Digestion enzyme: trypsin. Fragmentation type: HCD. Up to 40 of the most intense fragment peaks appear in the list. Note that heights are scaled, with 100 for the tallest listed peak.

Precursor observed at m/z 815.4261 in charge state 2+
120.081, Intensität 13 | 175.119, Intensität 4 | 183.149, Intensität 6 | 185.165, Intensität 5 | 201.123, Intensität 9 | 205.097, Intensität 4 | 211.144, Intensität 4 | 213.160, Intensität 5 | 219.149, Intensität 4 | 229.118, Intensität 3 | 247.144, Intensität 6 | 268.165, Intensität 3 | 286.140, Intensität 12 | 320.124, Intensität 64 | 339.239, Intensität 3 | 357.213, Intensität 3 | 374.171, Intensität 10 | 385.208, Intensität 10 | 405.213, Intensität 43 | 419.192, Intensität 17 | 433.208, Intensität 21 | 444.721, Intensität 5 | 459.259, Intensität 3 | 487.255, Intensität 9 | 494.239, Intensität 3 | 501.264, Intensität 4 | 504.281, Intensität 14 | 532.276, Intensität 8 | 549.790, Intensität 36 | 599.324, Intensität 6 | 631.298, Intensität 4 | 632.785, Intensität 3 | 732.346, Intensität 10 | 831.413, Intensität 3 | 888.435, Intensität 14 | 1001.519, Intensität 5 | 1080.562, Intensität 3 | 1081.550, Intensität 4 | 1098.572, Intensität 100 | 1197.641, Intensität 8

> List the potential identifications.
FGDIVPLGVTHMTSR (very high, 99%)

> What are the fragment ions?
120.081 (imm(F)); 175.119 (y1); 183.149 (int. PL-CO); 185.165 (int. IV-CO); 201.123 (int. VT); 205.097 (b2); 211.144 (int. PL); 213.160 (int. IV); 229.118 (int. DI); 268.165 (int. PLG); 286.140 (int. GDI); 320.124 (b3); 385.208 (int. GDIV); 405.213 (a4); 433.208 (b4); 444.721 (y8++); 494.239 (y4); 501.264 (y9++); 504.281 (a5); 532.276 (b5); 549.790 (y10++); 599.324 (y11++); 631.298 (y5); 732.346 (y6); 831.413 (y7); 888.435 (y8); 1001.519 (y9); 1080.562 (y10-H2O); 1081.550 (y10-NH3); 1098.572 (y10); 1197.641 (y11)

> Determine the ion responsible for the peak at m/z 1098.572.
At m/z 1098.572 the ion is y10, which denotes the last 10 residues (PLGVTHMTSR), charge 1+.